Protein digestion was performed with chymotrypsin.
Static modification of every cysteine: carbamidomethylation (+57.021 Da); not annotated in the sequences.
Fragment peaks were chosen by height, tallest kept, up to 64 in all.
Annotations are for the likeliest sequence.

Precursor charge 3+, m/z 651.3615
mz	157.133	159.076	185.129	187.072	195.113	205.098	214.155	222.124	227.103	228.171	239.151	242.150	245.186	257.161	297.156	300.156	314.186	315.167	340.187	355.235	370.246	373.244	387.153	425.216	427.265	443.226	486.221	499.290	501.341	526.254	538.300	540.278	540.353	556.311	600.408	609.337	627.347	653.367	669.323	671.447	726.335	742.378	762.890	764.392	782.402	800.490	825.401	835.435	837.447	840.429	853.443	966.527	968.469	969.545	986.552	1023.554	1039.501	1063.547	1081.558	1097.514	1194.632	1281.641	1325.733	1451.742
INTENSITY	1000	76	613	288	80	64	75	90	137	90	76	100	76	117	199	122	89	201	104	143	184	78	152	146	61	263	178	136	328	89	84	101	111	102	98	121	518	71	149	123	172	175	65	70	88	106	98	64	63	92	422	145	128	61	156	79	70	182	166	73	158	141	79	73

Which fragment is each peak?
245.186 (y2) | 373.244 (y3) | 501.341 (y4) | 600.408 (y5) | 671.447 (y6) | 800.490 (y7) | 986.552 (y9) | 1325.733 (y12) | 185.129 (b2) | 499.290 (b5) | 627.347 (b6) | 853.443 (b8) | 966.527 (b9) | 1023.554 (b10) | 1281.641 (b12) | 1451.742 (b14) | 355.235 (y3-H2O) | 609.337 (b6-H2O) | 835.435 (b8-H2O) | 157.133 (a2) | 159.076 (internal-EG-CO) | 187.072 (internal-EG) | 214.155 (internal-QL-CO) | 227.103 (internal-PE) | 228.171 (internal-VK) | 242.150 (internal-QL) | 257.161 (internal-KQ) | 297.156 (internal-EGK-H2O) | 300.156 (internal-LEG) | 315.167 (internal-EGK) | 340.187 (internal-PEI) | 370.246 (internal-KQL) | 387.153 (internal-GEEA) | 427.265 (internal-AVKQ) | 443.226 (internal-EGKQ) | 526.254 (internal-PEIGE)

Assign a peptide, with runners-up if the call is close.
1. ALEGKQPEIGEEAVKQLL (confidence 0.99)

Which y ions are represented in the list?
y2, y3, y4, y5, y6, y7, y9 and y12.